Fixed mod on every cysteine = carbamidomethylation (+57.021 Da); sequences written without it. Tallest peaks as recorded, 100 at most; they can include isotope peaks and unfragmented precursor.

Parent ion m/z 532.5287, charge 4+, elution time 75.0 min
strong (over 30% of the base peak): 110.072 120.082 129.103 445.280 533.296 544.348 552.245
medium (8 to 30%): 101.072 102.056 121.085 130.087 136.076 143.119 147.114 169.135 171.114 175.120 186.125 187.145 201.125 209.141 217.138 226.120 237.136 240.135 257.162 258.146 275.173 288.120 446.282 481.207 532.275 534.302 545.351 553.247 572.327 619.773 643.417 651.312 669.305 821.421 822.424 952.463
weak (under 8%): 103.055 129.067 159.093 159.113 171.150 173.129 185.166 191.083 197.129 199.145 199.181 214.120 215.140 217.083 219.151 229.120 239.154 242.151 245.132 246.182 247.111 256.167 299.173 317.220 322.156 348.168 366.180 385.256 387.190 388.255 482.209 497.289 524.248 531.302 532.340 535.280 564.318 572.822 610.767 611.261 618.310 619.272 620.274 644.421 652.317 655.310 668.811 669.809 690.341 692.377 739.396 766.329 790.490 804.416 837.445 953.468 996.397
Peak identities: 120.082 -> imm. F; 129.103 -> y1-18; 552.245 -> b5; 110.072 -> imm. H; 445.280 -> y4; 544.348 -> y5; 237.136 -> b2; 209.141 -> a2; 147.114 -> y1; 258.146 -> y2-17; 643.417 -> y6; 143.119 -> int(AV-28); 257.162 -> y2-18; 481.207 -> b4; 101.072 -> imm. Q; 275.173 -> y2; 130.087 -> y1-17; 171.114 -> int(AV); 553.247 -> b5 13C; 651.312 -> b6; 619.773 -> b11^2+; 669.305 -> b12^2+; 201.125 -> int(VE-28); 545.351 -> y5 13C; 121.085 -> imm. F 13C; 446.282 -> y4 13C; 102.056 -> imm. E; 186.125 -> int(NV-28); 524.248 -> a5; 996.397 -> b9; 348.168 -> b3-18; 790.490 -> y7; 620.274 -> b11^2+ 13C; 229.120 -> int(VE); 299.173 -> int(GIQ); 644.421 -> y6 13C; 669.809 -> b12^2+ 13C; 366.180 -> b3; 171.150 -> int(VV-28); 256.167 -> int(VVG); 611.261 -> b11-17^2+; 242.151 -> int(IQ); 618.310 -> b17^3+; 388.255 -> y3; 652.317 -> b6 13C; 610.767 -> b11-18^2+; 214.120 -> int(NV); 199.145 -> int(VV); 482.209 -> b4 13C
Plausible peptides:
#1 HVEDAVDN(deam)DKNVFVVGIQK (likely, 70%)
#2 HVEDAVDNDKNVFVVGIQK selected as M+1 (long shot, 15%)
#3 HVEDAVDNDKN(deam)VFVVGIQK (long shot, 10%)
Precursor neutral mass: 2126.086 Da

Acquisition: The biological source of the sample is Candida albicans. Sample conditions: material: isolated mitochondria; extract: FASP trypsin digest. Protease for the digest: trypsin. How were the spectra acquired? On LTQ Orbitrap Elite, using HCD.